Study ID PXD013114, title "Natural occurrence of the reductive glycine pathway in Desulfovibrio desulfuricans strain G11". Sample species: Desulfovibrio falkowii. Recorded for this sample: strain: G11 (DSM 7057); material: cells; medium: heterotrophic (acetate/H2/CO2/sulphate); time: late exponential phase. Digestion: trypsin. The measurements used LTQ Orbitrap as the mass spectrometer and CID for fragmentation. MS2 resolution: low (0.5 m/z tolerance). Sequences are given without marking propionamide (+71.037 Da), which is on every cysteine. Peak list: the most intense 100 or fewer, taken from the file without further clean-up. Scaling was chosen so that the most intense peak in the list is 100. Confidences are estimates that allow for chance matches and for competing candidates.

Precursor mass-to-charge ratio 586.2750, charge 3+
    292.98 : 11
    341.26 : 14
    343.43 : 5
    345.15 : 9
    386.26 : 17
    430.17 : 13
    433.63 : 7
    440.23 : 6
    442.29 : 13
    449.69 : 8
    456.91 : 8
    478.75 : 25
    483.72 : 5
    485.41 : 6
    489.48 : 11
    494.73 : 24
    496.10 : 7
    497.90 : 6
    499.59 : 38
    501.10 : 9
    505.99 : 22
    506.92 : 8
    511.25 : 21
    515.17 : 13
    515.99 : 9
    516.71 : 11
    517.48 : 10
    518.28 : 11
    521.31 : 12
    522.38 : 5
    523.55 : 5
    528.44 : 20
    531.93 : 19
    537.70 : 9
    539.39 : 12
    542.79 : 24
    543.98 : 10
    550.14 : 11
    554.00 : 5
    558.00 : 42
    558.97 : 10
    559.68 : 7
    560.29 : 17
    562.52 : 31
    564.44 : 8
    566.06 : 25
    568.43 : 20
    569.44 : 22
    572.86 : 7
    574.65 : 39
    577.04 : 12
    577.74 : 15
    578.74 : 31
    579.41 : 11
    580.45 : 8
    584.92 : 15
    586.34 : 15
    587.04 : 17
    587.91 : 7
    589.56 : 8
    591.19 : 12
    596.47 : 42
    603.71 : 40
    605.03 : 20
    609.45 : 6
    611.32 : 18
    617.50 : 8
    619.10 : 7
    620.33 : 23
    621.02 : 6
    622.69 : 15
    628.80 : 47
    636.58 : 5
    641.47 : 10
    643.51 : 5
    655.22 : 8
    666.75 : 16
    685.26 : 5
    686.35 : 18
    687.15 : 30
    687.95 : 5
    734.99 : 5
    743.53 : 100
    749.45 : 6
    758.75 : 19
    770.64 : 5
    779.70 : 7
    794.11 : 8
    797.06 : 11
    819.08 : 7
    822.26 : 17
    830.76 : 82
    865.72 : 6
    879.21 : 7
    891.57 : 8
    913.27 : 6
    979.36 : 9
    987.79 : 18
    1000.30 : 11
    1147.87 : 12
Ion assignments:
| m/z | ion |
|---|---|
| 489.48 | y(4) |
| 499.59 | y(10)^2 |
| 501.10 | b(4) |
| 558.00 | b(11)^2 |
| 578.74 | y(12)^2 |
| 628.80 | y(13)^2 |
| 643.51 | y(6) |
| 685.26 | b(6)-H2O |
| 686.35 | y(14)^2 or b(6)-NH3 |
| 743.53 | y(15)^2 |
| 830.76 | y(16)^2 |
Peptide matches:
  PCNDTTGPEGAGPRTGR | fairly high, 90%
Calculated monoisotopic mass: 1755.7958 Da
Error: +4.2 ppm
Share of listed intensity explained: 25%
Backbone bonds with an ion: 7 of 16
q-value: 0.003
Protein match: Uncharacterized protein (Defa_25180, A0ABQ0EB80)
Neutral mass: 1755.803 Da